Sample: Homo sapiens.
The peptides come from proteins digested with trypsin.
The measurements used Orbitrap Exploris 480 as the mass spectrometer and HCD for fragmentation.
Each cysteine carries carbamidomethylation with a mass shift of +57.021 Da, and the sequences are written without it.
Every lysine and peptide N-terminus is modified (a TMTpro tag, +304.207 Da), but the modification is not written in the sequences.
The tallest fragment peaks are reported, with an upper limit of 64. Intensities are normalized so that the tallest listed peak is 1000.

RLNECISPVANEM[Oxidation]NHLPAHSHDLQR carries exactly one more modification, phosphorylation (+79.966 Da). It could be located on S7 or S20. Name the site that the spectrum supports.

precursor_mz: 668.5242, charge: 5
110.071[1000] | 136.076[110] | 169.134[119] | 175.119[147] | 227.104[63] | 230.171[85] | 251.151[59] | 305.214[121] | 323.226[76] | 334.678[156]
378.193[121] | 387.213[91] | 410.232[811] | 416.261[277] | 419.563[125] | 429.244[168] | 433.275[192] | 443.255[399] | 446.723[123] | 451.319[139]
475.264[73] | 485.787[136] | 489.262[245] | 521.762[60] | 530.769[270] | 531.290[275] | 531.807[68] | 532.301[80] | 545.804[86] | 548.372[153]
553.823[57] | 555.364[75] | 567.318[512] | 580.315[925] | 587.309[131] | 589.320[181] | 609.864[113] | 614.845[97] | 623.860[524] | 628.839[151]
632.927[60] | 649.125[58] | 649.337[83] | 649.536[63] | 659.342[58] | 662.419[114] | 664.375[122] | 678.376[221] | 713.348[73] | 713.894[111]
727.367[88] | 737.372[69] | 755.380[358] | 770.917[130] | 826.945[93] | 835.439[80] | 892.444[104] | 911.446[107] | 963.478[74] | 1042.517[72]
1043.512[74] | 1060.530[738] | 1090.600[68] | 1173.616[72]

When tested against y9^2 at 530.769, y6 at 755.380 and y9 at 1060.530, the placement at S7 holds and the placement at S20 does not. S7 is the site: RLNECIS[Phospho]PVANEM[Oxidation]NHLPAHSHDLQR.

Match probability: 0.99
Peaks accounted for: y1 (175.119), y3 (416.261), y4 (531.290), y5^2 (334.678), y6 (755.380), y6^2 (378.193), y7 (892.444), y7^2 (446.723), y8 (963.478), y9 (1060.530), y9^2 (530.769), y10 (1173.616), y10^2 (587.309), b5^2 (489.262), b6 (1090.600), b6^2 (545.804), b9^2 (727.367), y6-18 (737.372), y9-18 (1042.517), y9-17 (1043.512), y9-18^2 (521.762), b7-98^2 (580.315), b8-98^2 (628.839), b9-98^2 (678.376), b10-98^2 (713.894), b11-98^2 (770.917), b12-98^2 (835.439), internal HL (251.151), imm(H) (110.071), cleaved tag (305.214)